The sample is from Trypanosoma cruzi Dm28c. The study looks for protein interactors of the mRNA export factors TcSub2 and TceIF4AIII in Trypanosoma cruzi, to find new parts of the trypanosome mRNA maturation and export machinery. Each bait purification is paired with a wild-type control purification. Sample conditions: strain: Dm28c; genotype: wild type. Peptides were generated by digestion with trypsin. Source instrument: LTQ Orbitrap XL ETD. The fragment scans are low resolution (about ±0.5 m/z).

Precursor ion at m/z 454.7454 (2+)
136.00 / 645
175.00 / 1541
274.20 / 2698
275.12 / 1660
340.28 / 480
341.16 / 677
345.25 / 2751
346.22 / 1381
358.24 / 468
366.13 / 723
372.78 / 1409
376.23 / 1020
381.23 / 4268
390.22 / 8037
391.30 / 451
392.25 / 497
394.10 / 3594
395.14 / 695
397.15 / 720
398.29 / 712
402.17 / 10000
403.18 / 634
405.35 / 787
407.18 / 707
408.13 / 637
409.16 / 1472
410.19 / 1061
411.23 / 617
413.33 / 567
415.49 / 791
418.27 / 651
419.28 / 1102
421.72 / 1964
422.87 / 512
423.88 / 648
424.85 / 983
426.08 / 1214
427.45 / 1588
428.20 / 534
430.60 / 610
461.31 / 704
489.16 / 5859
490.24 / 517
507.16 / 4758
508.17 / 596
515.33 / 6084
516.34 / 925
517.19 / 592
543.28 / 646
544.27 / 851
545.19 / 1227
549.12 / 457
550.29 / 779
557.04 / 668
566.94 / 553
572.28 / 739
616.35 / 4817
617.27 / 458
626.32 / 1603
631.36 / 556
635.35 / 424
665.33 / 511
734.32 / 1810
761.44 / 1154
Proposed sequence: [Acetyl]-SYTIQVR [99%]
Modifications: acetylation on the N-terminus; Chemical formula: C40H65N11O13; Share of listed intensity explained: 57%; Protein match: RRM domain-containing protein (TCDM_05498, V5BN95); Protein positions: 2-8; Organism: Trypanosoma cruzi; Measured neutral mass: 907.476 Da; Order not fixed by the main ion series: none
Peak annotations: 136.00 -> Imm-Y | 175.00 -> y1 | 274.20 -> y2 | 366.13 -> a3 | 376.23 -> b3-H2O | 390.22 -> y6++ | 394.10 -> b3 | 395.14 -> b3 13C | 402.17 -> y3 | 403.18 -> y3 13C | 489.16 -> b4-H2O | 490.24 -> b4-H2O 13C | 507.16 -> b4 | 508.17 -> b4 13C | 515.33 -> y4 | 516.34 -> y4 13C | 616.35 -> y5 | 635.35 -> b5 | 734.32 -> b6 | 761.44 -> y6-H2O